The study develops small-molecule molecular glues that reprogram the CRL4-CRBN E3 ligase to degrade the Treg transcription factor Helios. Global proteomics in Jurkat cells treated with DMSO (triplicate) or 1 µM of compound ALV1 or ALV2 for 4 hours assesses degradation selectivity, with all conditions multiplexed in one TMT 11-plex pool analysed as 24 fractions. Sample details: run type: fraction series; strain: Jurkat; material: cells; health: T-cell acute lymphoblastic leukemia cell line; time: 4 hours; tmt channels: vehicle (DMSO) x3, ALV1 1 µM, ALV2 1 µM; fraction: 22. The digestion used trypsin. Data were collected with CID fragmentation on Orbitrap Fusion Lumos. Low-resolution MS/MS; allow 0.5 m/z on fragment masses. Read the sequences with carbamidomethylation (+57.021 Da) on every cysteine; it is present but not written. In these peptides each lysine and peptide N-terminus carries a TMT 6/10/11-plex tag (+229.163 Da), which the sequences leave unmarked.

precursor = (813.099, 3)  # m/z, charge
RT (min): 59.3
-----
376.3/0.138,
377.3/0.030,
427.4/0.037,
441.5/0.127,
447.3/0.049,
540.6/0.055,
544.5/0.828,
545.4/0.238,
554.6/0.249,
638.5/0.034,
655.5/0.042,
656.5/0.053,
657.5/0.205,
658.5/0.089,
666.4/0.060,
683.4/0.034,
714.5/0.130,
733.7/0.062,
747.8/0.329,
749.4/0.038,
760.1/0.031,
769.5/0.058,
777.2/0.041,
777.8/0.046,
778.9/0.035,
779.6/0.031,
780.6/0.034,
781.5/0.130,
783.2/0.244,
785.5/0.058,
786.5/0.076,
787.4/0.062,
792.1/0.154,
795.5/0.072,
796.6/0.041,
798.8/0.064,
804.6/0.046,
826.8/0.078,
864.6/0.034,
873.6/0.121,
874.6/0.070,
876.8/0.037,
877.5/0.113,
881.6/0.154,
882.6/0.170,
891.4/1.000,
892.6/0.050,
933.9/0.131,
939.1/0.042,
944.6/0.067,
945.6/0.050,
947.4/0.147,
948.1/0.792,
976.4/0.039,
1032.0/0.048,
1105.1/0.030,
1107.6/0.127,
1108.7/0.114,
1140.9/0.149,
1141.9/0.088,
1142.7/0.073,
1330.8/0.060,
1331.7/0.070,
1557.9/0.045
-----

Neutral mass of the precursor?
The expression (m/z − 1.00728) × 3 evaluates to 2436.275 Da.

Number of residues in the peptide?
18 amino acid residues.

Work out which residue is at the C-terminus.
K = lysine.

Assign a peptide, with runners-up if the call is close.
RTPAPEPEPCEASELPAK
Probability: 99%

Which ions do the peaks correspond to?
376.3 -> y1 +K | 447.3 -> y2 +A | 544.5 -> y3 +P | 657.5 -> y4 +L | 786.5 -> y5 +E | 873.6 -> y6 +S | 944.6 -> y7 +A | 1330.8 -> y10 +PCE | 655.5 -> b4 | 881.6 -> b6 +PE | 441.5 -> b6^2 | 1107.6 -> b8 +PE | 554.6 -> b8^2 | 747.8 -> b11^2 +PCE | 783.2 -> b12^2 +A | 891.4 -> b14^2 +SE | 947.4 -> b15^2 +L | 769.5 -> y5-17 | 638.5 -> b4-17 | 864.6 -> b6-17 | 377.3 -> y1 iso1 | 545.4 -> y3 iso1 | 658.5 -> y4 iso1 | 874.6 -> y6 iso1 | 945.6 -> y7 iso1

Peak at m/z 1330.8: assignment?
The annotation at m/z 1330.8 is y10, which stands for the last 10 residues (PCEASELPAK), charge 1+.

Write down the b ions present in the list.
b4, b6, b8, b11, b12, b14 and b15.